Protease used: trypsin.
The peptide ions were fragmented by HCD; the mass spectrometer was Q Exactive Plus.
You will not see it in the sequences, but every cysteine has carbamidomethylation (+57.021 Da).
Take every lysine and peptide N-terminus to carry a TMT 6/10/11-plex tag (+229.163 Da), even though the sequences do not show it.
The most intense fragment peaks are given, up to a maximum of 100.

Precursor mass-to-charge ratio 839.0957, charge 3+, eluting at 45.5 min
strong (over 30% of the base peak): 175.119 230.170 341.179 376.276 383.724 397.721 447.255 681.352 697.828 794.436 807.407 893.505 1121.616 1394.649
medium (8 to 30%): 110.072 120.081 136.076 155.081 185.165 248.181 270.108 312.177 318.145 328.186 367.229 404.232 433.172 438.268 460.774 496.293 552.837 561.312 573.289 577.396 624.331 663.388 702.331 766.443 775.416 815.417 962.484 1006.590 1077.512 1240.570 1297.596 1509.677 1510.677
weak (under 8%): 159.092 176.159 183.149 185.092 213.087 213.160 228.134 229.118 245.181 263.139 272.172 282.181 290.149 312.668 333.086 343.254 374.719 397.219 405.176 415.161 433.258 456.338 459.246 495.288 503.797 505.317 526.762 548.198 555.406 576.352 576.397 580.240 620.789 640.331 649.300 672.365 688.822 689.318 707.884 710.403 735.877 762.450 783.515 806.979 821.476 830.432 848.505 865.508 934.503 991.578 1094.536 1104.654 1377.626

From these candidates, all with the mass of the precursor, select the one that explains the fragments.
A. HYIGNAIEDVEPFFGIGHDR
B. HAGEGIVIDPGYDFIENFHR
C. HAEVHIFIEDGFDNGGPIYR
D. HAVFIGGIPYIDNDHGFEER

B, which is HAGEGIVIDPGYDFIENFHR. Matched b and y ions per candidate: 4 for A, 30 for B, 3 for C and 3 for D.

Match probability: 99%
Assigned peaks: 397.721 b6(2+), 341.179 b5(2+), 794.436 b6, 1394.649 y11, 1121.616 b9, 697.828 y11(2+), 681.352 b5, 893.505 b7, 447.255 b7(2+), 230.170 whole tag, 175.119 y1, 433.172 int. DPGY, 702.331 y5, 962.484 y7, 1077.512 y8, 815.417 y6, 155.081 int. PG, 561.312 b9(2+), 573.289 y4, 136.076 immonium Y, 367.229 b1, 1006.590 b8, 624.331 b4, 766.443 a6, 1297.596 y10, 312.177 y2, 328.186 int. VID, 120.081 immonium F, 270.108 int. DPG, 318.145 int. PGY, 110.072 immonium H, 1510.677 y12 isotope, 1509.677 y12, 438.268 b2, 1240.570 y9, 185.165 int. IV-CO, 459.246 y3, 580.240 int. PGYDF, 213.160 int. IV, 213.087 int. DP, 495.288 b3, 649.300 y10(2+), 1377.626 y11-NH3, 620.789 y9(2+), 689.318 y11-NH3(2+), 688.822 y11-H2O(2+), 185.092 int. DP-CO, 865.508 a7, 229.118 int. ID, 312.668 b4(2+), 503.797 b8(2+)